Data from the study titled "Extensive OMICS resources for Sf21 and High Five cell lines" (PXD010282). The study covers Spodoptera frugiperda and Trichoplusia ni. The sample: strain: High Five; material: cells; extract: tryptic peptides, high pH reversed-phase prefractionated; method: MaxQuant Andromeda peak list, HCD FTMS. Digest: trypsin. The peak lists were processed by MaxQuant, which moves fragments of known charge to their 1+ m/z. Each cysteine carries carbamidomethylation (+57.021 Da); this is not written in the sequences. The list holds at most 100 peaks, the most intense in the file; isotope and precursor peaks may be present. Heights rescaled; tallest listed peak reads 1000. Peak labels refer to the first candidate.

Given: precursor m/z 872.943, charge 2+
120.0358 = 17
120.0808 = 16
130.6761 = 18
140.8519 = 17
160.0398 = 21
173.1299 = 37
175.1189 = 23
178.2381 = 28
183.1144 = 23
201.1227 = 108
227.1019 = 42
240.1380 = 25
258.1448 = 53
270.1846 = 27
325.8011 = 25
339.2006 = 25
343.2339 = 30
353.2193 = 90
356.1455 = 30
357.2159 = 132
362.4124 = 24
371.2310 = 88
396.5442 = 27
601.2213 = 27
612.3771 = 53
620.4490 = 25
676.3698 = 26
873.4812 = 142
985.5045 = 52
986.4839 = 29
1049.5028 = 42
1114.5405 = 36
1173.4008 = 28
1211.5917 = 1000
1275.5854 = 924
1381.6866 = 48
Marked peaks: 175.1189 y1+ +R, 676.3698 y6+, 1049.5028 y9+ +EED, 1275.5854 y11+ +PE, 201.1227 b2+ +VT, 357.2159 b4+ +VG, 1211.5917 b12+, 1114.5405 y10-CH4SO+, 1381.6866 y13-CH4SO+, 183.1144 b2-H2O+, 339.2006 b4-H2O+, 173.1299 a2+, 227.1019 int. PE, 258.1448 int. TVG, 356.1455 int. PEE, 371.2310 int. TVGL
Peptide: VTVGLPEEEDAALVM[+15.9949]R
Posterior probability: 0.85
Chemical formula: C74H125N19O27S | Theoretical neutral mass: 1743.8713 Da | Share of listed intensity explained: 79% | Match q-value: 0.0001 | Protein: Uncharacterized protein LOC113505117 isoform X1 (LOC113505117, A0A7E5WTG4) | Species: Trichoplusia ni | Stretches of unproven order: V1-T2, V3-G4, P6-E7, E8-D10, L13-M15